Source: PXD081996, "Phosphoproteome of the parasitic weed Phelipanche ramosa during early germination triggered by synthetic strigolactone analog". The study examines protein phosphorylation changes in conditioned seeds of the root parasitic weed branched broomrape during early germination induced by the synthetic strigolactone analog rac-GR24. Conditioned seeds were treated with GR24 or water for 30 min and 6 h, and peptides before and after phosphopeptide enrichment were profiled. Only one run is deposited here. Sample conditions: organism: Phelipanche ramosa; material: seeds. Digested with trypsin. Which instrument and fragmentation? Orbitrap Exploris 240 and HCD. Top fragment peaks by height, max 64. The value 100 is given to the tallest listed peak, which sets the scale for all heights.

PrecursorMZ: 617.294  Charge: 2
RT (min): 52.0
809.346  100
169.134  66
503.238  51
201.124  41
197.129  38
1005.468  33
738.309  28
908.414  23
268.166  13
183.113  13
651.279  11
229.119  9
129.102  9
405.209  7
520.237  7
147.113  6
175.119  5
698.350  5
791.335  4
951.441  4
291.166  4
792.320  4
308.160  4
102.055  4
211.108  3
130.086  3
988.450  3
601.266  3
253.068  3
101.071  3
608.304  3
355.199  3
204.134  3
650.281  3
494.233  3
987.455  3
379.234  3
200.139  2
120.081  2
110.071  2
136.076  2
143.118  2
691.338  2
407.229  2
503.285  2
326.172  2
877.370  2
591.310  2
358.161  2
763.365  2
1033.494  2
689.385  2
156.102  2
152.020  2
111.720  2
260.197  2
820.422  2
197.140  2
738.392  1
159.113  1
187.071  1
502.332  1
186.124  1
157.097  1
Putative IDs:
- EVPVASMDNSGK - 99%
Mods: none; Elemental formula: C50H84N14O20S; Calculated mass: 1232.5707 Da; Cleavages seen: 10 of 11; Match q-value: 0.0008; Stretches of unproven order: E1-V2
Ion assignments: {"147.11": "y1", "204.13": "y2", "291.17": "y3", "405.21": "y4", "520.24": "y5", "651.28": "y6", "738.31": "y7", "809.35": "y8", "908.41": "y9", "1005.47": "y10", "503.24": "y10++", "229.12": "b2", "326.17": "b3", "129.10": "y1-H2O", "130.09": "y1-NH3", "186.12": "y2-H2O", "791.34": "y8-H2O", "792.32": "y8-NH3", "987.46": "y10-H2O", "988.45": "y10-NH3", "494.23": "y10-H2O++", "211.11": "b2-H2O", "308.16": "b3-H2O", "407.23": "b4-H2O", "102.06": "a1", "201.12": "a2", "169.13": "internal VP-CO", "197.13": "internal VP", "268.17": "internal PVA", "355.20": "internal PVAS", "601.27": "internal PVASMD"}